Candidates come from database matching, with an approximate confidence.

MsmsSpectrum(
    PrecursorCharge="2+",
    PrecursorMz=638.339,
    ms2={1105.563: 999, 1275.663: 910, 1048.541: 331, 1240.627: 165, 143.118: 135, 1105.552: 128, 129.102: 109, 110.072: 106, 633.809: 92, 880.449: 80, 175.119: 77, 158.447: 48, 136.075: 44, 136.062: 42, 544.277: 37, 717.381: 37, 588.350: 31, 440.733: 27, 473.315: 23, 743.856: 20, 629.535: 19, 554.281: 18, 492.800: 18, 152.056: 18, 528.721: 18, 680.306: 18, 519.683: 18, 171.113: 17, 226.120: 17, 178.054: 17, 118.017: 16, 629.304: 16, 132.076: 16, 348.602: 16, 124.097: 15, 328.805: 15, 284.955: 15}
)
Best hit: GIGPAYEDKVAR (confident)
Mods: none
Monoisotopic mass: 1274.6619 Da
Bonds covered: 7 of 11
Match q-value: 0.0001
Fragment ions:
m/z 1105.563: y_10
m/z 1275.663: parent
m/z 1048.541: y_9
m/z 143.118: a_2
m/z 880.449: y_7
m/z 175.119: y_1
m/z 136.075: immonium Y
m/z 544.277: y_10-H2O++
m/z 717.381: y_6
m/z 588.350: y_5
m/z 440.733: y_7++
m/z 473.315: y_4
m/z 171.113: b_2
m/z 226.120: internal GPA

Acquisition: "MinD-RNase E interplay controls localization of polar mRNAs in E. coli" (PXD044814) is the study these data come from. The sample material stems from Escherichia coli. The digesting enzyme was trypsin. Note that the instrument was Q Exactive Plus. Where isotope peaks gave a fragment's charge, it was converted to its singly charged m/z.